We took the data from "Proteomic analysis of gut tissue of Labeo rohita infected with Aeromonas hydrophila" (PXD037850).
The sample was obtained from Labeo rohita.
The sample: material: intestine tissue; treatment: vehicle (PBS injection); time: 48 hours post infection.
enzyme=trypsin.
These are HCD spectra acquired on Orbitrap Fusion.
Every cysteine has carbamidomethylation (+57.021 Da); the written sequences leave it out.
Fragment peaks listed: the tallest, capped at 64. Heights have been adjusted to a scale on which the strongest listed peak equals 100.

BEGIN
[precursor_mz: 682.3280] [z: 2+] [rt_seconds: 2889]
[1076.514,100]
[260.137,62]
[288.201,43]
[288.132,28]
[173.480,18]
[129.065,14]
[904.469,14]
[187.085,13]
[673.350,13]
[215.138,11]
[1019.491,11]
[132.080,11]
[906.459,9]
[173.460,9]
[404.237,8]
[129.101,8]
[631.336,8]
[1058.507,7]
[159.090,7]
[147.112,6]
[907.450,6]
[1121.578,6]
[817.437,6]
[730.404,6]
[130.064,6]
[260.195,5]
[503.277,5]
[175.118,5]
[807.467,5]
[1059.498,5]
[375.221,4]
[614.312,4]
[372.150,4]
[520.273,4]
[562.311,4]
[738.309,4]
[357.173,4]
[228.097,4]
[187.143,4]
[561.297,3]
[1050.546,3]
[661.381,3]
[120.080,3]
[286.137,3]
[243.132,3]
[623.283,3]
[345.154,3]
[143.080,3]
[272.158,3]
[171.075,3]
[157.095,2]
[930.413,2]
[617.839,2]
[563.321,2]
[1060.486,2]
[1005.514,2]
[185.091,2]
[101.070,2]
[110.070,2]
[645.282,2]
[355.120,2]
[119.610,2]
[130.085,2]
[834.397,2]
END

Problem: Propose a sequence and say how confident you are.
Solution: TWGDSSVQQDIK
Est. probability: 0.99

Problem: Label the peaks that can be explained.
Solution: {"y1": 147.112, "y2": 260.195, "y3": 375.221, "y4": 503.277, "y5": 631.336, "y6": 730.404, "y7": 817.437, "y8": 904.469, "y9": 1019.491, "y10": 1076.514, "b2": 288.132, "b3": 345.154, "y1-H2O": 129.101, "y1-NH3": 130.085, "y5-NH3": 614.312, "y10-H2O": 1058.507, "y10-NH3": 1059.498, "y11-NH3(2+)": 623.283, "a2": 260.137, "internal QDI": 357.173, "internal QQD": 372.150, "imm Q": 101.070, "imm W": 159.090}

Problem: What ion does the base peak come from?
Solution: At m/z 1076.514 the ion is y10, which denotes the last 10 residues (GDSSVQQDIK), charge 1+.

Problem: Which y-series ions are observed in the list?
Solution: y1, y2, y3, y4, y5, y6, y7, y8, y9 and y10.